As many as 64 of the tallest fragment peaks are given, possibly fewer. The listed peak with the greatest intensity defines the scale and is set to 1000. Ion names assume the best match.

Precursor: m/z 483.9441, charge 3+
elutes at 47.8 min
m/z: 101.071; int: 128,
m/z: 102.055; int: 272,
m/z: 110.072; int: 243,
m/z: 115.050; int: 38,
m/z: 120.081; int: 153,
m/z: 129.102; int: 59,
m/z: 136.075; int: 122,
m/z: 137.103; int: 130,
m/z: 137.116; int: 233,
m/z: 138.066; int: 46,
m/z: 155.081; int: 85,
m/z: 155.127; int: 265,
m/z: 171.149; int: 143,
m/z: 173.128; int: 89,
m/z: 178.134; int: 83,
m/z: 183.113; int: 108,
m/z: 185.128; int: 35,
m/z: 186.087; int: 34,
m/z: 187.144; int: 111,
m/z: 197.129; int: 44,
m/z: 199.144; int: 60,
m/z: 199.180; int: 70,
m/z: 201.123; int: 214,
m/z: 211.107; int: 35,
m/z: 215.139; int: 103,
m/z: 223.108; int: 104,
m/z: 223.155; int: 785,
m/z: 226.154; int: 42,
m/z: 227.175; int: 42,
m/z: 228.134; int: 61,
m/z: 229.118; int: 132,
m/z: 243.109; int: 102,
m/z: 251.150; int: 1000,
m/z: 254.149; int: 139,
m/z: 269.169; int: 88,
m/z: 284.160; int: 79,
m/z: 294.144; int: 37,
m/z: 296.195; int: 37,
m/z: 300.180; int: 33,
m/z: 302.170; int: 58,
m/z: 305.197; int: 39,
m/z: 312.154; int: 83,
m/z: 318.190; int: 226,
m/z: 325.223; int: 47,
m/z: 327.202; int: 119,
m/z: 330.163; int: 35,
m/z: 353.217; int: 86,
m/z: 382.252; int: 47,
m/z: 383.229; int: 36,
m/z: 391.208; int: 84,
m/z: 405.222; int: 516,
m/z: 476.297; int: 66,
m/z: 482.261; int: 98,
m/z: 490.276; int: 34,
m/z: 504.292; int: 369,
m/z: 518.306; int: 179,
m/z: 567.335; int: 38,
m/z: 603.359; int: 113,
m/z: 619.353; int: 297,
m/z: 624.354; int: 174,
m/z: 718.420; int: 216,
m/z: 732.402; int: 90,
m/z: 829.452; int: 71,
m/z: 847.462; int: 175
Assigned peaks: {"102.06": "imm(E)", "110.07": "imm(H)", "136.08": "imm(Y)", "137.12": "y1-H2O+", "155.08": "int. PG", "155.13": "y1+", "171.15": "int. VV-CO", "173.13": "int. VT-CO", "183.11": "int. VT-H2O", "187.14": "int. TL-CO", "197.13": "int. TL-H2O", "199.14": "int. VV", "201.12": "int. VT", "211.11": "int. VE-H2O", "215.14": "int. TL", "223.16": "a2+", "229.12": "int. VE", "251.15": "b2+", "254.15": "int. PGV", "284.16": "int. TLS-H2O", "300.18": "y2-H2O+", "302.17": "int. TLS", "312.15": "int. EVT-H2O", "318.19": "y2+", "330.16": "int. EVT", "353.22": "int. PGVV", "405.22": "b4+", "476.30": "a5+", "482.26": "int. PGVVE", "504.29": "b5+", "518.31": "y4+", "603.36": "b6+", "619.35": "y5+", "718.42": "y6+", "732.40": "b7+", "829.45": "y7-H2O+", "847.46": "y7+"}
Suggested sequence: HIPGVVEVTLSYK[Label:13C(6)15N(2)] (99%)
PTMs: a heavy SILAC label on K13
Elemental formula: C61[13C]6H108N14[15N]2O19
Theoretical neutral mass: 1448.8119 Da
Precursor error: -1.0 ppm
Matched intensity: 79%
Observed mass: 1448.810 Da

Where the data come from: Derived from Homo sapiens. Sample conditions: strain: HEK293T; material: nuclear extract pull-down; extract: mononucleosome pull-down, in-gel digest; bait: H2AK119ub1 mononucleosome and unmodified H2A mononucleosome mixed. Digestion protease: trypsin. MS instrument: Q Exactive | fragmentation: HCD.